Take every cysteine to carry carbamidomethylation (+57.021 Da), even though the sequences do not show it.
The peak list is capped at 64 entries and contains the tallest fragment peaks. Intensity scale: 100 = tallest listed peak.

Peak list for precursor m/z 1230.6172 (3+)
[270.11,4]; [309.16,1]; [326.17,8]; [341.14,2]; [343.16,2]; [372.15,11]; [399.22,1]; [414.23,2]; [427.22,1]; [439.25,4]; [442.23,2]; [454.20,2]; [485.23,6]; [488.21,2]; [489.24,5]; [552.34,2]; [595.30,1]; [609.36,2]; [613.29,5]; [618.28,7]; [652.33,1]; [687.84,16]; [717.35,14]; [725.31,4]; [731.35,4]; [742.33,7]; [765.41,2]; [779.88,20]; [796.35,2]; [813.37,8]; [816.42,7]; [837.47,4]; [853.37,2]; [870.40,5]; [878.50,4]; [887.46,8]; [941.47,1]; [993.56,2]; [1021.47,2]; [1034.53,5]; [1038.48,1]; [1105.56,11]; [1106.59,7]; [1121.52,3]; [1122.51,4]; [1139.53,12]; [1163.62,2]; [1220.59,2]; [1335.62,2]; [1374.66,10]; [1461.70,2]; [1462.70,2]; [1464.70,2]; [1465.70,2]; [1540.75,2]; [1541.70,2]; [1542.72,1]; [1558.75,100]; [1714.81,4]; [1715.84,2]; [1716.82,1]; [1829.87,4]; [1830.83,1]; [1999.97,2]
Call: NEQLQEAGPATPVEILGLDGVPSPGDAFAVVENEAR [99%]
Mods: none; Calculated mass: 3688.8220 Da; Precursor error: +2.1 ppm; Intensity explained: 88%; Bonds covered: 22 of 35; Observed mass: 3688.830 Da
Marked peaks:
[270.11,4] "internal-PGD"; [309.16,1] "?"; [326.17,8] "internal-PVE"; [341.14,2] "internal-PGDA"; [343.16,2] "internal-VEN"; [372.15,11] "b_3+"; [399.22,1] "internal-LGLD"; [414.23,2] "?"; [427.22,1] "internal-TPVE"; [439.25,4] "internal-PVEI"; [442.23,2] "internal-LQEA"; [454.20,2] "?"; [485.23,6] "b_4+"; [488.21,2] "internal-PGDAF"; [489.24,5] "y_4+"; [552.34,2] "internal-PVEIL"; [595.30,1] "internal-PATPVE"; [609.36,2] "internal-PVEILG"; [613.29,5] "b_5+"; [618.28,7] "y_5+"; [652.33,1] "?"; [687.84,16] "y_13++"; [717.35,14] "y_6+"; [725.31,4] "b_6-NH3+"; [731.35,4] "y_14++"; [742.33,7] "b_6+"; [765.41,2] "?"; [779.88,20] "y_15++"; [796.35,2] "b_7-NH3+"; [813.37,8] "b_7+"; [816.42,7] "y_7+"; [837.47,4] "?"; [853.37,2] "b_8-NH3+"; [870.40,5] "b_8+"; [878.50,4] "?"; [887.46,8] "y_8+"; [941.47,1] "?"; [993.56,2] "?"; [1021.47,2] "?"; [1034.53,5] "y_9+"; [1038.48,1] "b_10+"; [1105.56,11] "y_10+"; [1106.59,7] "?"; [1121.52,3] "b_11-H2O+"; [1122.51,4] "b_11-NH3+"; [1139.53,12] "b_11+"; [1163.62,2] "?"; [1220.59,2] "y_11+"; [1335.62,2] "?"; [1374.66,10] "y_13+"; [1461.70,2] "y_14+"; [1462.70,2] "y_14+ iso1"; [1464.70,2] "b_14+"; [1465.70,2] "b_14+ iso1"; [1540.75,2] "y_15-H2O+"; [1541.70,2] "?"; [1542.72,1] "?"; [1558.75,100] "y_15+"; [1714.81,4] "?"; [1715.84,2] "?"; [1716.82,1] "?"; [1829.87,4] "y_18+"; [1830.83,1] "?"; [1999.97,2] "y_20+"

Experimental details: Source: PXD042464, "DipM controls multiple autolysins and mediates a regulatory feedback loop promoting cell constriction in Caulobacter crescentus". The sample was sourced from Caulobacter vibrioides. Formaldehyde-crosslinked cells grown in M2G with xylose were lysed (French press, Triton X-100), anti-FLAG magnetic bead pull-down, on-bead trypsin digestion, C18 cleanup, LC-MS/MS on Q Exactive Plus. Conditions of this sample: strain: NA1000 derivative; material: cells; extract: anti-FLAG co-immunoprecipitation after formaldehyde crosslinking. The protease used was trypsin. The peptide ions were fragmented by HCD; the mass spectrometer was Q Exactive Plus.